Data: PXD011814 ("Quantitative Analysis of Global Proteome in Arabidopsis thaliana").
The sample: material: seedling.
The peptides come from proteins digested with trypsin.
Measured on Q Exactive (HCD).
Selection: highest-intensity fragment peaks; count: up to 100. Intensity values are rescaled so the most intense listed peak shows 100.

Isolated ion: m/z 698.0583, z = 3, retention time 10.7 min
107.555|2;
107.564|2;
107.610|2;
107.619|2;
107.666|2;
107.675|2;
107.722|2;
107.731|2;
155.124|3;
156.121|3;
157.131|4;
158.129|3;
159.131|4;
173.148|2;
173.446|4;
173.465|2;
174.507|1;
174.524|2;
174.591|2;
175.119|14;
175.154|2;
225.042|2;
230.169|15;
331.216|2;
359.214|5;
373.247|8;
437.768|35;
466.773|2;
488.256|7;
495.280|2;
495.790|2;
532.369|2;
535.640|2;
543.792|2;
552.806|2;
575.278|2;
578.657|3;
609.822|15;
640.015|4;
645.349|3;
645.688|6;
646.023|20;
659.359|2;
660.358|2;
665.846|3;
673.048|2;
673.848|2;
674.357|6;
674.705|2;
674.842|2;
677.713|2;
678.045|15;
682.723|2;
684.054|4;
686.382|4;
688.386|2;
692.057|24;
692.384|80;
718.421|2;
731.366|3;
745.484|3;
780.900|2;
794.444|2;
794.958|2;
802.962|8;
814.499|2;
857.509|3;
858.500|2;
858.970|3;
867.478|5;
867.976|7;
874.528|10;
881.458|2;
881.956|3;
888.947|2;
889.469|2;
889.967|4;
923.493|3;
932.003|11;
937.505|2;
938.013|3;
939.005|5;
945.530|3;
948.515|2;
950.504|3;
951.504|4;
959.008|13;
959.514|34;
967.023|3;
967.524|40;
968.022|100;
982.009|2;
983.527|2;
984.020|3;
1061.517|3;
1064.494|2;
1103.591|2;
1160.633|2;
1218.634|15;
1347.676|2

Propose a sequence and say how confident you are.
[TMT6plex]-EESK[TMT6plex]GNDENVK[TMT6plex]R (0.99)

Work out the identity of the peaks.
| m/z | ion |
|---|---|
| 175.119 | y1 |
| 230.169 | tag ion |
| 331.216 | a1 |
| 359.214 | b1 |
| 373.247 | y4++ |
| 437.768 | y5++ |
| 466.773 | b4++ |
| 488.256 | b2 |
| 495.280 | b5++ |
| 532.369 | y2 |
| 535.640 | y10+++ |
| 543.792 | b6-NH3++ |
| 575.278 | b3 |
| 578.657 | y11+++ |
| 609.822 | b7++ |
| 692.057 | prec-H2O+++ |
| 692.384 | prec-NH3+++ |
| 731.366 | b9++ |
| 745.484 | y4 |
| 780.900 | b10++ |
| 794.444 | y10-NH3++ |
| 802.962 | y10++ |
| 857.509 | y5-NH3 |
| 858.970 | y11-NH3++ |
| 867.478 | y11++ |
| 867.976 | y11++ isotope |
| 874.528 | y5 |
| 950.504 | b11-H2O++ |
| 959.514 | b11++ |
| 1103.591 | b6 |
| 1160.633 | y8 |
| 1218.634 | b7 |
| 1347.676 | b8 |